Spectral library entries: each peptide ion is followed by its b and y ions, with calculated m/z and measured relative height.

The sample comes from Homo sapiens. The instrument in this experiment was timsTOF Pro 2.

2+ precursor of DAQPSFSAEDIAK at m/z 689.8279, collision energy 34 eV
315.130 19 b3
331.234 19 y3
412.183 46 b4
446.261 17 y4
499.215 4 b5
575.304 16 y5
646.283 4 b6
646.341 28 y6
733.373 31 y7
880.441 31 y8
967.473 26 y9
1048.422 17 b10
1064.526 100 y10

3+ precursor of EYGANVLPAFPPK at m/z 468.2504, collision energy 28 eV
244.166 40 y2
293.113 44 b2
341.218 31 y3
350.135 55 b3
421.172 12 b4
527.308 40 y10 2+
555.819 100 y11 2+
1110.631 14 y11

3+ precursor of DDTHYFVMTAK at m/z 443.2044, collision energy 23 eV
319.198 39 y3
430.223 38 y7 2+
450.238 88 y4
469.168 17 b4
549.276 65 y9 2+
549.307 53 y5
606.790 100 y10 2+
632.231 49 b5
696.375 43 y6
779.299 62 b6
859.438 50 y7
878.368 50 b7